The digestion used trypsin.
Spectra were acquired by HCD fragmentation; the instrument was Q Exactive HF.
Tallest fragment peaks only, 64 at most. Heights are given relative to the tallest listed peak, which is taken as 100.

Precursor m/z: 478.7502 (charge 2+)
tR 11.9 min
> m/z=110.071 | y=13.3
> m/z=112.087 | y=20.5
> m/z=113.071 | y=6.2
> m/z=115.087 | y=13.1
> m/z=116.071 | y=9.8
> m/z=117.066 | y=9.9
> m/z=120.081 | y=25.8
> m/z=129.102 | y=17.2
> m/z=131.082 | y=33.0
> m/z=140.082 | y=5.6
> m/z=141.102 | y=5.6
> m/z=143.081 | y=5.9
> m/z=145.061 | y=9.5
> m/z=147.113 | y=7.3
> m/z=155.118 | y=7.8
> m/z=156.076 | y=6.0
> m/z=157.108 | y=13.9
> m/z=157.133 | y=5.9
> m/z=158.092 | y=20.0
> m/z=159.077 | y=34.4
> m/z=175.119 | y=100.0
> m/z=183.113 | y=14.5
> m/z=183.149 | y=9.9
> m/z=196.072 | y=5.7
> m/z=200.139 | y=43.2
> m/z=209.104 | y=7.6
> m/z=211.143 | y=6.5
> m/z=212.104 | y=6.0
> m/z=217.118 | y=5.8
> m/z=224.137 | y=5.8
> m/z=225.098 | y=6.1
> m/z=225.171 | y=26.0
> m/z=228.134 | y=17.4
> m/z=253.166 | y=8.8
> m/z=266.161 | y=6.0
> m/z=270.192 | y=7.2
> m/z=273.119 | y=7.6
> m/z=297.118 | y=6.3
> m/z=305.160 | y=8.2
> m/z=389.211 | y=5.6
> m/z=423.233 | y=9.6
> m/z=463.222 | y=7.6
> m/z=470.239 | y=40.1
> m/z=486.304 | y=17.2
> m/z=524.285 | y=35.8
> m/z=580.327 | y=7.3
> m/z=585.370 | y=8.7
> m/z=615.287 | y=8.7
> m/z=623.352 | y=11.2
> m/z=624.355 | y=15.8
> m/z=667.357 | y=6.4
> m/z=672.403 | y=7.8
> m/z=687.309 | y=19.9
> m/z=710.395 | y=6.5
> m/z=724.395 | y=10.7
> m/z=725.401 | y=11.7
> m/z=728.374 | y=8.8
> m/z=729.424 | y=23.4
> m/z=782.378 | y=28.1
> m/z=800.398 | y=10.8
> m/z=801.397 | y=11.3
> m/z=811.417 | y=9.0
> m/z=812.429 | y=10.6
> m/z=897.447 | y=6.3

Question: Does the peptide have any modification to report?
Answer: Modifications to report: none.

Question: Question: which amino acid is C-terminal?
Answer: Arginine, written R.

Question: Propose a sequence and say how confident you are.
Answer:
1) RIYFSDR, very high, 99%

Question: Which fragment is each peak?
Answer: 175.12 = y1; 470.24 = prec-17^2+; 782.38 = b6; 120.08 = immonium F; 112.09 = immonium R-17; 158.09 = y1-17; 687.31 = y5; 157.11 = y1-18; 800.40 = y6; 253.17 = b2-17; 273.12 = y2-17; 580.33 = b4; 270.19 = b2; 667.36 = b5
Probably co-isolated: GSSTVTTFR/2 at m/z 478.25, with 145.06 = b2; 423.23 = y3; 524.29 = y4; 623.35 = y5; 724.40 = y6